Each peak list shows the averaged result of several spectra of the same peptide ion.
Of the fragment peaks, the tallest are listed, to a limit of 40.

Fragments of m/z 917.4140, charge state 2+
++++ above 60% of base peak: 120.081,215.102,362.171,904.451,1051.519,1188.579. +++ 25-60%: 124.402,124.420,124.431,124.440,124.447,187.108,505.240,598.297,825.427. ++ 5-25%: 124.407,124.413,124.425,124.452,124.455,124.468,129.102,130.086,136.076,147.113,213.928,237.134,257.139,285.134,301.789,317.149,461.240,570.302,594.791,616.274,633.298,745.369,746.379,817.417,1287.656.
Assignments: 147.113 y1 +K, 215.102 b2 +DV, 362.171 b3 +F, 461.240 b4 +V, 598.297 b5 +H, 745.369 b6 +F, 129.102 y1-H2O, 130.086 y1-NH3, 505.240 y4-H2O, 904.451 y8-H3PO4, 187.108 a2, 570.302 a5, 237.134 VH internal, 257.139 HF-CO internal, 285.134 HF internal, 120.081 immonium F
Possible sequences: {"DVFVHFSAIQS[Phospho]NDFK": 0.65, "DVFVHFS[Phospho]AIQSNDFK": 0.30}
Species: Escherichia coli

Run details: The origin of the sample is Escherichia coli. For these spectra the fragmentation method was HCD.